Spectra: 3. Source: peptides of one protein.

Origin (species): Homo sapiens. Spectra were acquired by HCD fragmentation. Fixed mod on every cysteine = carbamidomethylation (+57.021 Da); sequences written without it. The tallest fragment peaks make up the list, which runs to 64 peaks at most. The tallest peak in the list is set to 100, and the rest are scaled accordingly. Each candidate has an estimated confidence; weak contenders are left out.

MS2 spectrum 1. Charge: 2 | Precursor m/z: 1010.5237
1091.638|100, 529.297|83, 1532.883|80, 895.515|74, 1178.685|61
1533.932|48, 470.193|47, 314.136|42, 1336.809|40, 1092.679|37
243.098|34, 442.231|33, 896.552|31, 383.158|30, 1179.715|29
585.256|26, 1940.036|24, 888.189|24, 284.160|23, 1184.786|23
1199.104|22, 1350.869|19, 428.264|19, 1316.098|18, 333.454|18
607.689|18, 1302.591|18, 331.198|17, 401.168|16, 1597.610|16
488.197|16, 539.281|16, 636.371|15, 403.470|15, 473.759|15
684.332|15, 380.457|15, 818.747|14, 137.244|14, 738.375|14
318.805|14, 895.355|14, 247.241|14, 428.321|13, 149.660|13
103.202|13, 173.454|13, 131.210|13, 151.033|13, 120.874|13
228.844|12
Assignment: [+42.0106]-AEASSPVSASPVPVGIPTSPK
How sure: 90%
Interpreted peaks: 243.098 [b2+], 284.160 [internal SPV], 314.136 [b3+], 331.198 [y3+], 383.158 [b4-H2O+], 401.168 [b4+], 442.231 [internal PVSAS], 470.193 [b5-H2O+], 488.197 [b5+], 529.297 [y5+], 539.281 [internal PVSASP], 585.256 [b6+], 684.332 [b7+], 895.515 [y9+], 1091.638 [y11+], 1178.685 [y12+], 1532.883 [y16+]

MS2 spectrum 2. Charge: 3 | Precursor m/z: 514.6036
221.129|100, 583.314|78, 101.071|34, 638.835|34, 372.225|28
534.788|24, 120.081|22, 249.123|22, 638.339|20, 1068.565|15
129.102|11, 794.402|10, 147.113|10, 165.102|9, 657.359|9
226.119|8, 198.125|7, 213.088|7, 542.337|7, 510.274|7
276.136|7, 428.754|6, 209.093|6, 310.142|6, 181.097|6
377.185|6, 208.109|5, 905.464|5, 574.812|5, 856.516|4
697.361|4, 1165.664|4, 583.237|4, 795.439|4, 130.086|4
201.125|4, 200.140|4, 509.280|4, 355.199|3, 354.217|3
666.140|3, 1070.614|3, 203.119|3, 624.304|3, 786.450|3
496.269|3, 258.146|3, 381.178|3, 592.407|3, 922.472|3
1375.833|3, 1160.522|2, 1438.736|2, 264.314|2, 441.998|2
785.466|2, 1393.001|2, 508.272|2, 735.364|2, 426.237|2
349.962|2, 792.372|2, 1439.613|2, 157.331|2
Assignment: TFQPPDAKDGLPQK
How sure: 99%
Interpreted peaks: 101.071 [Imm-Q], 120.081 [Imm-F], 129.102 [y1-H2O+], 130.086 [y1-NH3+], 147.113 [y1+], 198.125 [internal QP-CO], 200.140 [internal AK], 213.088 [internal PD], 221.129 [a2+], 226.119 [internal QP], 249.123 [b2+], 258.146 [y2-NH3+], 276.136 [internal FQ], 310.142 [internal PPD], 354.217 [y3-H2O+], 355.199 [y3-NH3+], 372.225 [y3+], 377.185 [b3+], 381.178 [internal PPDA], 428.754 [y8++], 534.788 [y10++], 542.337 [y5+], 574.812 [y11-NH3++], 583.314 [y11++], 624.304 [internal PPDAKD], 638.339 [y12-H2O++], 638.835 [y12-NH3++], 657.359 [y6+], 785.466 [y7+], 1068.565 [y10+]

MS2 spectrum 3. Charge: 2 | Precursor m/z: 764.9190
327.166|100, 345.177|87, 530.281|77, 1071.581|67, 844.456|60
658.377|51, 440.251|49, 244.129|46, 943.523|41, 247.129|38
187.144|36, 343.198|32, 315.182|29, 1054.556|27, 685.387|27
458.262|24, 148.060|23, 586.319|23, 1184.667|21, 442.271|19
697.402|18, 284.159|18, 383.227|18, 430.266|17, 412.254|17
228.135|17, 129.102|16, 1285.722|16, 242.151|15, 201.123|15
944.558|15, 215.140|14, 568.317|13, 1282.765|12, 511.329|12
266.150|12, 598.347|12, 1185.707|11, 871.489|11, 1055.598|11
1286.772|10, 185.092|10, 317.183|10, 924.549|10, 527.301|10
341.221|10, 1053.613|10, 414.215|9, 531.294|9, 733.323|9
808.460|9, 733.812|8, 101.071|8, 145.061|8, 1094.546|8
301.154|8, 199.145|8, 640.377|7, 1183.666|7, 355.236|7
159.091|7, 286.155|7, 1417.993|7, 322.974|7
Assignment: SGVTIQVWKPSVVE
How sure: 99%
Interpreted peaks: 101.071 [Imm-Q], 145.061 [b2+], 148.060 [y1+], 159.091 [Imm-W], 185.092 [internal PS], 187.144 [internal TI-CO], 199.145 [internal VV], 201.123 [internal VT], 215.140 [internal TI], 228.135 [internal QV], 242.151 [internal IQ], 244.129 [b3+], 247.129 [y2+], 266.150 [internal PSV-H2O], 284.159 [internal PSV], 286.155 [internal VW], 315.182 [internal WK], 317.183 [a4+], 327.166 [b4-H2O+], 341.221 [internal IQV], 343.198 [internal TIQ], 345.177 [b4+], 383.227 [internal PSVV], 412.254 [internal KPSV], 414.215 [y7-NH3++], 430.266 [a5+], 440.251 [b5-H2O+], 458.262 [b5+], 527.301 [internal IQVW], 530.281 [y5+], 586.319 [b6+], 658.377 [y6+], 685.387 [b7+], 844.456 [y7+], 943.523 [y8+], 1054.556 [y9-NH3+], 1071.581 [y9+], 1184.667 [y10+], 1285.722 [y11+]

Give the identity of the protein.
Synaptopodin-2 (SYNPO2, Q9UMS6).

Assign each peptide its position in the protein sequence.
TFQPPDAKDGLPQK (978-991), AEASSPVSASPVPVGIPTSPK (1038-1058), SGVTIQVWKPSVVE (1079-1092).

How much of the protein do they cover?
The peptides cover 49 of the 1093 residues, i.e. 4%.